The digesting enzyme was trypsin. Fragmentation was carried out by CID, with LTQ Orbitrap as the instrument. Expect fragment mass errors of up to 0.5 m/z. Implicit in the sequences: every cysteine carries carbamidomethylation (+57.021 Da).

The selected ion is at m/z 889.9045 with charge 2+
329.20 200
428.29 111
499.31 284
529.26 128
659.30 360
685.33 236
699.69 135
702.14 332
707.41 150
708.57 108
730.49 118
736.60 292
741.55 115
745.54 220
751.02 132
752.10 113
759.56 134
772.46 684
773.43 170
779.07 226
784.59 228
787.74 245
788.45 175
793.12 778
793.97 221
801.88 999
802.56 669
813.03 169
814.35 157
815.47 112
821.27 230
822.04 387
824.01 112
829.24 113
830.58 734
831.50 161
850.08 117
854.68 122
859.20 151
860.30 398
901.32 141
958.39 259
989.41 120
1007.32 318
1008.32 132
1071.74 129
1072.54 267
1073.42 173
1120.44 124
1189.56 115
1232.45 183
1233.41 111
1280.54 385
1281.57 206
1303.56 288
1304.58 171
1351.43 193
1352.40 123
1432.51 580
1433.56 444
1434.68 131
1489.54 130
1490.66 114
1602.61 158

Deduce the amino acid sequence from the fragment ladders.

The precursor at m/z 889.9045, charge 2+, has a neutral mass of 1777.794 Da.

Reading the y ions from the C-terminus, with water plus a proton (19.018) as the start:
y? 707.41: +688.39 = an unassigned stretch
y? 821.27: +113.86 = N
y? 1007.32: +186.05 = possibly W, or A + D, or E + G, or S + V (order not shown)
y? 1120.44: +113.12 = L/I
y? 1280.54: +160.10 = C(+57.02)
y? 1351.43: +70.89 = A
From the end of the y ladder to the whole peptide (MH+): 427.37 = an unassigned stretch

b-ion series, N-terminus onward, starting at 1.007 (a proton):
b? 428.29: +427.28 = an unassigned stretch
b? 499.31: +71.02 = A
b? 659.30: +159.99 = C(+57.02)
b? 772.46: +113.16 = L/I
b? 901.32: +128.86 = E
b? 958.39: +57.07 = G
b? 1072.54: +114.15 = N
b? 1232.45: +159.91 = C(+57.02)
b? 1303.56: +71.11 = A
b? 1432.51: +128.95 = E
b? 1489.54: +57.03 = G
b? 1602.61: +113.07 = L/I
Subtracting water and the last b ion from MH+: 158.18 = possibly A + S, or G + T (order not shown)

Partial sequence: <gap 427.28>ACLEGNCAEGL<gap 158.18>. Any L could be I.

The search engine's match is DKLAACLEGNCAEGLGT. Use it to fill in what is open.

- DKLA: calculated 427.243, observed 427.28
- GT: calculated 158.069, observed 158.18
Total: 1777.797 Da calculated, 1777.794 Da from the precursor.

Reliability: firm
Peak annotations:
- a3 or y4-H2O, 329.20
- b4, 428.29
- b5, 499.31
- y6-H2O, 529.26
- b6, 659.30
- y7, 707.41
- b14 2+, 745.54
- b7, 772.46
- b7 isotope, 773.43
- b15 2+, 801.88
- y8, 821.27
- b16 2+, 830.58
- b8, 901.32
- b9, 958.39
- y10-H2O, 989.41
- y10, 1007.32
- y10 isotope, 1008.32
- b10, 1072.54
- b10 isotope, 1073.42
- y11, 1120.44
- b11, 1232.45
- b11 isotope, 1233.41
- y12, 1280.54
- y12 isotope, 1281.57
- b12, 1303.56
- b12 isotope, 1304.58
- y13, 1351.43
- y13 isotope, 1352.40
- b13, 1432.51
- b13 isotope, 1433.56
- b14, 1489.54
- b14 isotope, 1490.66
- b15, 1602.61